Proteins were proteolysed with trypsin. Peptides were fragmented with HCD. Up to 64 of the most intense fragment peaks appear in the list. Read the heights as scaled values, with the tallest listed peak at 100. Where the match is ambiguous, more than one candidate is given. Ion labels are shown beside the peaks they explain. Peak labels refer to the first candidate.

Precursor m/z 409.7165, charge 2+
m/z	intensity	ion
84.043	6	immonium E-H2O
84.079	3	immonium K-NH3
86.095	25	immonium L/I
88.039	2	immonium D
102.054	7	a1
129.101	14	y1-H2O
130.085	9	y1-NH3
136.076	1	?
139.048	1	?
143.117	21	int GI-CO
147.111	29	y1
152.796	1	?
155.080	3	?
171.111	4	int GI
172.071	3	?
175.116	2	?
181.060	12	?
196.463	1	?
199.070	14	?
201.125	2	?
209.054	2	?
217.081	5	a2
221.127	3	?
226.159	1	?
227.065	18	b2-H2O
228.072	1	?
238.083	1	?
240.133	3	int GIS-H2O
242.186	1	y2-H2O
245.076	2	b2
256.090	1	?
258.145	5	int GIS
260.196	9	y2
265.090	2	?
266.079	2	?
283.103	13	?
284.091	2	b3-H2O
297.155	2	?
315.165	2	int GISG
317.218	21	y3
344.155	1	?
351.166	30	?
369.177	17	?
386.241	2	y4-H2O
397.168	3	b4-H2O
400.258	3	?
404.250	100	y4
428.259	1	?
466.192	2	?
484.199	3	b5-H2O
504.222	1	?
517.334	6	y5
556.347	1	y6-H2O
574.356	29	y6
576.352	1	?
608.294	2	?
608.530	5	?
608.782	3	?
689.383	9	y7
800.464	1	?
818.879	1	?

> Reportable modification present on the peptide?
No, nothing to report.

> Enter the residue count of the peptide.
The peptide has 8 residues.

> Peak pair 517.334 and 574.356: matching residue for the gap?
With a residue mass of 57.021, glycine (G) matches the gap of 57.022.

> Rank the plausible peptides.
EDGISGLK (0.99)

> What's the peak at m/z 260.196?
Ion y2 is the peak at m/z 260.196: the last 2 residues (LK), charge 1+.

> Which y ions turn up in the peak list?
y1, y2, y3, y4, y5, y6 and y7.